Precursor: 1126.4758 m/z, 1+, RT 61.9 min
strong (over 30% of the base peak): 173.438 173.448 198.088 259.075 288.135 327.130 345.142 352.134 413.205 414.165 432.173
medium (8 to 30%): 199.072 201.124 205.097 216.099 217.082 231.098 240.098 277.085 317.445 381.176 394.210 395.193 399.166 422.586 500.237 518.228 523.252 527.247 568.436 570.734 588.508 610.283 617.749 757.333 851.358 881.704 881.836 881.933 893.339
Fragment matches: 205.097 = y1+, 217.082 = b2+, 288.135 = y2-CH4SO+, 345.142 = b3+, 352.134 = y2+, 414.165 = b4-H2O+, 432.173 = b4+, 518.228 = y4-CH4SO+, 527.247 = b5-H2O+, 757.333 = b7-H2O+
Proposed peptide: SEQSLTEM(ox)W (prob. 99%)
Modifications: oxidation on M8
Monoisotopic mass: 1125.4648 Da
Explained intensity: 38%
Bond coverage: 5 of 8
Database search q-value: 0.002
Neutral mass: 1125.469 Da
Residues whose order the peaks leave open: S1-E2, L5-E7

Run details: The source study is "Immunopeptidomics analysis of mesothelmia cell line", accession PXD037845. The biological source of the sample is Homo sapiens. The peptides were measured without protease digestion. The mass spectrometer was Orbitrap Fusion.